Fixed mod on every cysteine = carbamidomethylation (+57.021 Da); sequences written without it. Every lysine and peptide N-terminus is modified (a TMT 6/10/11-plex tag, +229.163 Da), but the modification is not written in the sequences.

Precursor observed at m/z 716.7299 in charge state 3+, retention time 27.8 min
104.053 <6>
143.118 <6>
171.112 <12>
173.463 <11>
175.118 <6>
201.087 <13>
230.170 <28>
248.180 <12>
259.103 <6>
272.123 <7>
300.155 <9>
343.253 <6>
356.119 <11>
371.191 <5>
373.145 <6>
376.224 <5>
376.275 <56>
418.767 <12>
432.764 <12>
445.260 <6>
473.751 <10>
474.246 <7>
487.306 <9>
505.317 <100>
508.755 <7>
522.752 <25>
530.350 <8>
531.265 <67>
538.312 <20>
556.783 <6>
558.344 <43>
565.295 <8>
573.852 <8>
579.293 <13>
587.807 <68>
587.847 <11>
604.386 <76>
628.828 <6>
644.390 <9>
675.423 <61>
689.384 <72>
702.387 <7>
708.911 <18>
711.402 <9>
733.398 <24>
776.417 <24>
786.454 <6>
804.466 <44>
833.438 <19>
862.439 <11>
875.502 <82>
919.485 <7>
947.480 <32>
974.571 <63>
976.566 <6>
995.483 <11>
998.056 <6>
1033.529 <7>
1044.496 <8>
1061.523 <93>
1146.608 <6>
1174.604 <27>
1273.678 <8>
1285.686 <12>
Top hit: GTGLMSGNNIVAEAVEK (0.99)
Mods: only the fixed ones
Molecular formula: C86[13C]8H160N22[15N]2O30S
Calculated monoisotopic mass: 2147.1662 Da
Share of listed intensity explained: 68%
Protein match: Fatty acid synthase subunit alpha (CTHT_0037740, G0S866)
Observed mass: 2147.168 Da
Order not shown by the fragments: G1-G3
Fragment annotation: 104.053 immonium M; 143.118 internal GL-CO; 171.112 internal GL; 201.087 internal AE; 230.170 whole tag; 259.103 internal SGN; 272.123 internal AEA; 300.155 internal VAE; 371.191 internal VAEA; 373.145 internal SGNN; 376.275 y1; 445.260 b3; 487.306 y2-H2O; 505.317 y2; 530.350 a4; 558.344 b4; 604.386 y3; 675.423 y4; 689.384 b5; 776.417 b6; 786.454 y5-H2O; 804.466 y5; 833.438 b7; 875.502 y6; 919.485 a8; 947.480 b8; 974.571 y7; 1033.529 a9; 1044.496 b9-NH3; 1061.523 b9; 1146.608 a10; 1174.604 b10; 1273.678 b11

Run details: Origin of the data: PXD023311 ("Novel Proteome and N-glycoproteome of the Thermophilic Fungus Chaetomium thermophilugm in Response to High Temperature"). The sample analysed here came from Thermochaetoides thermophila. Sample details: strain: CGMCC 3.17990; material: mycelium; medium: CCM medium; time: 3 days growth; temperature: 30, 50 and 55 °C mixed in one TMT set; fraction: 2. For digestion, trypsin was used. The measurements used Q Exactive Plus as the mass spectrometer and HCD for fragmentation.